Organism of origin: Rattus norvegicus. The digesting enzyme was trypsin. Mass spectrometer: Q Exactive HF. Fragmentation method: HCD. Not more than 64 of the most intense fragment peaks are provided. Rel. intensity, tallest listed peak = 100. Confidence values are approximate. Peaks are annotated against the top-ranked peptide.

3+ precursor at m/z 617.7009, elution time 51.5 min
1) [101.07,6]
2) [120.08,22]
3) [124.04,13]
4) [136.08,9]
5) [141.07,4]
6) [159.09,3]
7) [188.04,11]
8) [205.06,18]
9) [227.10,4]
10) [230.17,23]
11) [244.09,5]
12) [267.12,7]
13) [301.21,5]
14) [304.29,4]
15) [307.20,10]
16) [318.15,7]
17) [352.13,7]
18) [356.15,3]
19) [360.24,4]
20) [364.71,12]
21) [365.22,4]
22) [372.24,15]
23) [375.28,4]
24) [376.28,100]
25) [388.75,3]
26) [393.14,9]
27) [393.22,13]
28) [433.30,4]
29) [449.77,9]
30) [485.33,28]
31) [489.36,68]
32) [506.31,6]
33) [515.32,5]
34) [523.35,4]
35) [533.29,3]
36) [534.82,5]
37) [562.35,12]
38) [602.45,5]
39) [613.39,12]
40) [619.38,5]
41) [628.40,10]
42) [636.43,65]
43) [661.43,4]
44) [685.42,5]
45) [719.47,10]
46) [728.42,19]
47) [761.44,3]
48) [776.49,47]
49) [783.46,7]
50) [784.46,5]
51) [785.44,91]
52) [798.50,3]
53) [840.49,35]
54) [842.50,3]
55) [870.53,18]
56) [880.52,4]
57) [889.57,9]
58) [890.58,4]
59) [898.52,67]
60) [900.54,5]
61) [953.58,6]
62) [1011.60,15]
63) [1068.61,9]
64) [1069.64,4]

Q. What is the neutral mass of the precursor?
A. 1850.081 Da; that is (m/z − 1.00728) times 3.

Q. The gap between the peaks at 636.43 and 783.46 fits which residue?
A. Taking the difference yields 147.03, in agreement with methionine (M) with oxidation, residue mass 147.04.

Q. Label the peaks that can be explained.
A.
m/z 376.28: y1
m/z 785.44: b6
m/z 489.36: y2
m/z 898.52: b7
m/z 636.43: y3
m/z 776.49: y5-64
m/z 840.49: y5
m/z 485.33: b3
m/z 230.17: whole tag
m/z 120.08: immonium F
m/z 728.42: b5
m/z 205.06: int GM[+15.9949]
m/z 870.53: a7
m/z 1011.60: b8
m/z 372.24: b2
m/z 613.39: b4
m/z 719.47: y4-64
m/z 889.57: y6-64
m/z 318.15: int LGM[+15.9949]
m/z 783.46: y4
m/z 352.13: int GM[+15.9949]F
m/z 101.07: immonium Q
m/z 244.09: int QD
m/z 301.21: b1
m/z 880.52: b7-18

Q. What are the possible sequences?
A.
1) [+229.1629]-AAIQDGLLGM[+15.9949]FLK[+229.1629] [0.99]

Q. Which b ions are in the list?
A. b1, b2, b3, b4, b5, b6, b7 and b8.